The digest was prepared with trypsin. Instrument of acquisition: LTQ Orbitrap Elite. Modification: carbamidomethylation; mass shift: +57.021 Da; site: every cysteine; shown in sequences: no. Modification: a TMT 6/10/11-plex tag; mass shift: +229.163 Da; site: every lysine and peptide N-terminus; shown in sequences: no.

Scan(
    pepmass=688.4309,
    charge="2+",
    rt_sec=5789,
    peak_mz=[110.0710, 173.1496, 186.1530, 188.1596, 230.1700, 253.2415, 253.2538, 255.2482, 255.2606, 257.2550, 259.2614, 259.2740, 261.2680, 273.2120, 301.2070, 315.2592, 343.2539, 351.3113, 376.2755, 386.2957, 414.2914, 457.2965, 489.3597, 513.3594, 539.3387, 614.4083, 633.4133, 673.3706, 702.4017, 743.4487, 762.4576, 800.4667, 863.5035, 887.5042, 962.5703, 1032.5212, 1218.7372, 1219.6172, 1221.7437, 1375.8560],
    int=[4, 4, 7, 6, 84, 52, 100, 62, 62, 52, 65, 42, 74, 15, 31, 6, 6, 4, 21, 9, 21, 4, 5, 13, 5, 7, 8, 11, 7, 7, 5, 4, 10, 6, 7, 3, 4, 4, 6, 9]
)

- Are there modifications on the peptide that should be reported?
  No modifications to list.

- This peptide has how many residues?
  The peptide has 9 residues.

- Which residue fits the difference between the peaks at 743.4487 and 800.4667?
  Gap: 57.0180 | Match: glycine (G) | Residue mass: 57.0215

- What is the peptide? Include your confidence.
  AIVTEGSIK - 0.99

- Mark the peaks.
  230.1700 [whole tag] | 273.2120 [a1] | 301.2070 [b1] | 376.2755 [y1] | 386.2957 [a2] | 414.2914 [b2] | 489.3597 [y2] | 513.3594 [b3] | 614.4083 [b4] | 633.4133 [y4] | 743.4487 [b5] | 762.4576 [y5] | 800.4667 [b6] | 863.5035 [y6] | 887.5042 [b7] | 962.5703 [y7] | 1375.8560 [parent]

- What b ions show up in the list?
  b1, b2, b3, b4, b5, b6 and b7.

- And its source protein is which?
  Nuclear pore complex protein Nup85 (MGAL_10B089813, A0A8B6DGN4), residues 465 to 473.